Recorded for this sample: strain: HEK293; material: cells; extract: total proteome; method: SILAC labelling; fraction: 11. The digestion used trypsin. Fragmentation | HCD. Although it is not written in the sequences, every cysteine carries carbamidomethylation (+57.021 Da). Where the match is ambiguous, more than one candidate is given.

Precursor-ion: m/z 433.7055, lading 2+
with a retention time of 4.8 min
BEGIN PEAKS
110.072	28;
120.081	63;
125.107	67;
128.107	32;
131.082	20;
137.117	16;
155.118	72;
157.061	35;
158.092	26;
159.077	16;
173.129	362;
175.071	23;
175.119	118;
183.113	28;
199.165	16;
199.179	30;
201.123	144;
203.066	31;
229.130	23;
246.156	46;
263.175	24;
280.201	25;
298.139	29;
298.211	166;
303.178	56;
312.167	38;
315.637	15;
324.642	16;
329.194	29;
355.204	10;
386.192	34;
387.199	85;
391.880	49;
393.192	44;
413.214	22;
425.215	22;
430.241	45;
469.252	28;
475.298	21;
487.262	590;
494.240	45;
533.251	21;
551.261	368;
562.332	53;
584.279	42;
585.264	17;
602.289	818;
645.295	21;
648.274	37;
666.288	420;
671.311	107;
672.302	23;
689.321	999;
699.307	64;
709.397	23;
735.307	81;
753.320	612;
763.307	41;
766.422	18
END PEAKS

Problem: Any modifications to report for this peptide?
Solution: Yes. On the peptide: oxidation on M6.

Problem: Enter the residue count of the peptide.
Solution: A total of 8 residues.

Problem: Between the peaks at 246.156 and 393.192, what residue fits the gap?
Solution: They sit 147.036 apart, and that matches methionine (M) with oxidation (residue mass 147.035).

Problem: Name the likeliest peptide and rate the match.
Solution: {"LSDGTM[Oxidation]AR": "99%"}

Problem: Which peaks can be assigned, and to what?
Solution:
y1 175.119
y2 246.156
y3 393.192
y4 494.240
y5 551.261
y6 666.288
y7 753.320
b2 201.123
y1-NH3 158.092
y2-NH3 229.130
y3-CH4SO 329.194
y4-CH4SO 430.241
y5-CH4SO 487.262
y5-H2O 533.251
y6-CH4SO 602.289
y6-H2O 648.274
y6-H2O++ 324.642
y7-CH4SO 689.321
y7-H2O 735.307
b2-H2O 183.113
b3-H2O 298.139
a2 173.129